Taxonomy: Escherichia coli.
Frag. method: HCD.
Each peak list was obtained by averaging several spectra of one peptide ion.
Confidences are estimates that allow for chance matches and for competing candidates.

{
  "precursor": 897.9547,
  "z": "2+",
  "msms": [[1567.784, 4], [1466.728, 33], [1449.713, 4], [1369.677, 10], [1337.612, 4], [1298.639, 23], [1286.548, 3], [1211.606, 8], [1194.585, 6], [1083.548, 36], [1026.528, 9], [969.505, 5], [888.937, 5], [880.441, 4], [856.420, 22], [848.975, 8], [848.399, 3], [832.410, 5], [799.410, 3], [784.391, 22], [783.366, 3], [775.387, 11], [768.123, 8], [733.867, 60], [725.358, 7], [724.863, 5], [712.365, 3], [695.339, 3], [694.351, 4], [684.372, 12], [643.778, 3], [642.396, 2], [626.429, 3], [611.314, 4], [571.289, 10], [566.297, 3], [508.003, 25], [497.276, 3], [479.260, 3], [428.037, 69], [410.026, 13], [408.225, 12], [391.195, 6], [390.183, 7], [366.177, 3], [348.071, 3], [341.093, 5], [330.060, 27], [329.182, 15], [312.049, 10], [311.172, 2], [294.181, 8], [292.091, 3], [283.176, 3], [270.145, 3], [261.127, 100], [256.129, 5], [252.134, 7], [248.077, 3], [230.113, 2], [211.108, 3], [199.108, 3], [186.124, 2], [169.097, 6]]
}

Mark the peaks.
294.181 y2
408.225 y3
571.289 y4
684.372 y5
856.420 y7
969.505 y8
1026.528 y9
1083.548 y10
1211.606 y11
1298.639 y12
1369.677 y13
1466.728 y14
733.867 y14²⁺
1567.784 y15
784.391 y15²⁺
329.182 b3
497.276 b5
712.365 b7
391.195 y3-NH3
1194.585 y11-NH3
1449.713 y14-NH3
724.863 y14-H2O²⁺
725.358 y14-NH3²⁺
775.387 y15-H2O²⁺
832.410 y16-H2O²⁺
211.108 b2-NH3
311.172 b3-H2O
479.260 b5-H2O
566.297 b6-H2O
694.351 b7-H2O
695.339 b7-NH3
169.097 internal PA
199.108 internal TP
252.134 internal TPA-H2O
256.129 internal PAS
270.145 internal TPA

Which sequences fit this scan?
INTPASQGGIGDLYNFK
Estimated confidence: 0.99

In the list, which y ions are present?
y2, y3, y4, y5, y7, y8, y9, y10, y11, y12, y13, y14 and y15.